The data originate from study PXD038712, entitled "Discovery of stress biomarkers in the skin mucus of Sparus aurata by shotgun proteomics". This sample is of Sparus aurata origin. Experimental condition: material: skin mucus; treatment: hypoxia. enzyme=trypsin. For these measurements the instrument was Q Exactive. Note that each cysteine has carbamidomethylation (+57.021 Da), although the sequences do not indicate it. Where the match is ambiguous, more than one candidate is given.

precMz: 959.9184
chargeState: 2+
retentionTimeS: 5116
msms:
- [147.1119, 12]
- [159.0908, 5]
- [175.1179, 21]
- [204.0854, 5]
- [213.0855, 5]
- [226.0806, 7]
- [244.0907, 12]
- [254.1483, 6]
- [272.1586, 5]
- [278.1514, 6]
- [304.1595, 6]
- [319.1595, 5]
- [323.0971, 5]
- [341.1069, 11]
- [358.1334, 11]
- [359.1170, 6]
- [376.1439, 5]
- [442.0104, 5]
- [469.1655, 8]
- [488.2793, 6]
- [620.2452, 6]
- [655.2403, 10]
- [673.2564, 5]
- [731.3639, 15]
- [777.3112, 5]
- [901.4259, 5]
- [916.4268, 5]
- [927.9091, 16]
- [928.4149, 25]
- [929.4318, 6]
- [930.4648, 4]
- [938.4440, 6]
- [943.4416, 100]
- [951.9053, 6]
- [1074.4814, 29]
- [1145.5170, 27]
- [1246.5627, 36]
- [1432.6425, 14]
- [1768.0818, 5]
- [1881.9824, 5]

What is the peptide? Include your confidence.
{"ENDQWTAMPDNEAIER": "confident"}

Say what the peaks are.
y8 = 943.4416, y11 = 1246.5627, y9 = 1074.4814, y10 = 1145.5170, y1 = 175.1179, y6 = 731.3639, y12 = 1432.6425, b2 = 244.0907, b3-H2O = 341.1069, NDQ internal = 358.1334, b5-H2O = 655.2403, b4-H2O = 469.1655, b2-H2O = 226.0806, y4 = 488.2793, y2 = 304.1595, b3 = 359.1170, imm. W = 159.0908, b5 = 673.2564, PD internal = 213.0855

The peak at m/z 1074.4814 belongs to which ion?
The peak at m/z 1074.4814 is the ion y9, which here means the last 9 residues (MPDNEAIER), charge 1+.

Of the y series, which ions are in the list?
y1, y2, y4, y6, y8, y9, y10, y11 and y12.